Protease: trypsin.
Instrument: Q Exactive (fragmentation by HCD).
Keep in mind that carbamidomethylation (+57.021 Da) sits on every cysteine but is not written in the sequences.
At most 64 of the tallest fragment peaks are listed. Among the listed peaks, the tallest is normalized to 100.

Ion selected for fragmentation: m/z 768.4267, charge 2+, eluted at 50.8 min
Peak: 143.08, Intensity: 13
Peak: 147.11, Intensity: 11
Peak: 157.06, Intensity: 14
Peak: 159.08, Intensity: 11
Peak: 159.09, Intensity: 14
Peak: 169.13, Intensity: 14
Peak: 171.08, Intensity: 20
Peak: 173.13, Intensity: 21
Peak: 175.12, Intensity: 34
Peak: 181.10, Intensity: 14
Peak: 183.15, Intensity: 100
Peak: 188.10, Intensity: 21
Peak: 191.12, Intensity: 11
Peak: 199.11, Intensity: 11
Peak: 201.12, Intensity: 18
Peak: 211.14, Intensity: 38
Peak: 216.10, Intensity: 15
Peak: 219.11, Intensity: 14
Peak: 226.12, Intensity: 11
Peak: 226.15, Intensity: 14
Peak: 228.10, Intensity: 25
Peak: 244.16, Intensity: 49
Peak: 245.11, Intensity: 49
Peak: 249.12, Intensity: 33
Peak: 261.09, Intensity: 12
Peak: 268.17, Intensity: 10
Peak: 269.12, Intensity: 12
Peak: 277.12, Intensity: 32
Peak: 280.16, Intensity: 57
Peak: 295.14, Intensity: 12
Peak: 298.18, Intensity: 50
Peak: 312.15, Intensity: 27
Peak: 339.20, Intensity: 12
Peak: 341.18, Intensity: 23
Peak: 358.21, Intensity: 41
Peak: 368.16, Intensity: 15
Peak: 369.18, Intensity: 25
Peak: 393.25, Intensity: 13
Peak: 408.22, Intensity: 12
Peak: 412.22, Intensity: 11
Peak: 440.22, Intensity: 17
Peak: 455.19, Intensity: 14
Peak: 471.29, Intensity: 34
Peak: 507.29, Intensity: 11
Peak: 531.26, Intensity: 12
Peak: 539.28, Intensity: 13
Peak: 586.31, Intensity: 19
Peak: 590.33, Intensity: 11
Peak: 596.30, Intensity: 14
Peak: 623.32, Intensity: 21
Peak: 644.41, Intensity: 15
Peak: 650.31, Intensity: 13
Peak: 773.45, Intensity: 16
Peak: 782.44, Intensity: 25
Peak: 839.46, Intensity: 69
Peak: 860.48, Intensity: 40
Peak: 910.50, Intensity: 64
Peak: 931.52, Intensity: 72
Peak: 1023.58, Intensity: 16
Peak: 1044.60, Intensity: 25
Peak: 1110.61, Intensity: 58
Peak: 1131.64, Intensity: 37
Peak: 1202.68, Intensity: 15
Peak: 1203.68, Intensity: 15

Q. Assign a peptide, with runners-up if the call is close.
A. {"NTPISIAGPVDINPK": "99%"}

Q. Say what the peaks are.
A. 147.11 y1, 244.16 y2, 358.21 y3, 471.29 y4, 586.31 y5, 782.44 y7, 839.46 y8, 910.50 y9, 1023.58 y10, 1110.61 y11, 216.10 b2, 226.15 y2-H2O, 341.18 y3-NH3, 295.14 b3-H2O, 408.22 b4-H2O, 188.10 a2, 226.12 AGP internal, 280.16 PIS-H2O internal, 298.18 PIS internal, 312.15 PVD internal, 339.20 IAGP internal, 369.18 GPVD internal, 440.22 DINP internal, 539.28 PVDIN internal

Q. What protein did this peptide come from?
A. Thiamine pyrophosphokinase (MMYC01_205238, A0A175W1N1), residues 62 to 76.

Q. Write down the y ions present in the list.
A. y1, y2, y3, y4, y5, y7, y8, y9, y10 and y11.